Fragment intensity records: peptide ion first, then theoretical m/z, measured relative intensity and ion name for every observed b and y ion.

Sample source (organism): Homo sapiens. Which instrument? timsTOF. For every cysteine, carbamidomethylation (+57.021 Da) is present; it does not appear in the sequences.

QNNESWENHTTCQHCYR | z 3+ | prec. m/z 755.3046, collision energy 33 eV
357.152 73 b3
486.194 62 b4
570.229 100 b9(2+)
635.272 49 y4
753.304 78 y11(2+)
846.344 62 y12(2+)
888.348 61 b7
889.860 88 y13(2+)
923.361 94 y6
954.381 84 y14(2+)
1011.403 80 y15(2+)
1505.601 11 y11

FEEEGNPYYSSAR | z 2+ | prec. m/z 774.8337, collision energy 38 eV
277.118 61 b2
406.161 42 b3
420.220 45 y4
535.203 23 b4
583.283 52 y5
706.268 38 b6
746.347 37 y6
843.400 100 y7
957.442 46 y8
1014.464 78 y9
1143.506 40 y10
1272.549 63 y11

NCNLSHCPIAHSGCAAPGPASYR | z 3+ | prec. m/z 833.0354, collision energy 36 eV
650.326 76 y6
652.785 100 b11(2+)
726.299 47 b6
747.378 37 y7
818.416 38 y8
875.864 63 b16(2+)
886.404 47 y17(2+)
889.453 66 y9
998.449 69 y19(2+)
1106.505 21 y11
1167.503 89 b10
1330.596 82 y13

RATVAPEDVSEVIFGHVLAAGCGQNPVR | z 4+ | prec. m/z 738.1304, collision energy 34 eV
363.201 73 b7(2+)
371.240 41 y3
415.701 91 y7(2+)
485.283 38 y4
499.299 59 b5
578.286 41 b11(2+)
627.820 18 b12(2+)
670.363 45 y6
718.365 66 y14(2+)
725.394 54 b7
791.899 8 y15(2+)
830.394 56 y7
840.421 100 b8
848.441 48 y16(2+)
887.415 83 y8
897.975 53 y17(2+)
904.471 83 b17(2+)
939.489 37 b9
958.452 66 y9
961.013 9 b18(2+)
962.497 58 y18(2+)
996.531 76 b19(2+)
1006.013 34 y19(2+)
1026.521 58 b10
1029.489 81 y10
1032.050 60 b20(2+)
1055.547 49 y20(2+)
1060.560 37 b21(2+)
1113.060 95 y21(2+)
1140.576 65 b22(2+)
1142.573 64 y11

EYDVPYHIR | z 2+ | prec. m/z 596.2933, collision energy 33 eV
408.140 11 b3
588.325 29 y4
685.378 100 y5
784.446 36 y6
899.473 22 y7

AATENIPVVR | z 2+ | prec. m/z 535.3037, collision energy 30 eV
244.129 15 b3
274.187 11 y2
373.172 11 b4
373.256 35 y3
470.309 100 y4
487.215 9 b5
583.393 32 y5
600.299 9 b6
697.436 37 y6
826.478 44 y7
927.526 24 y8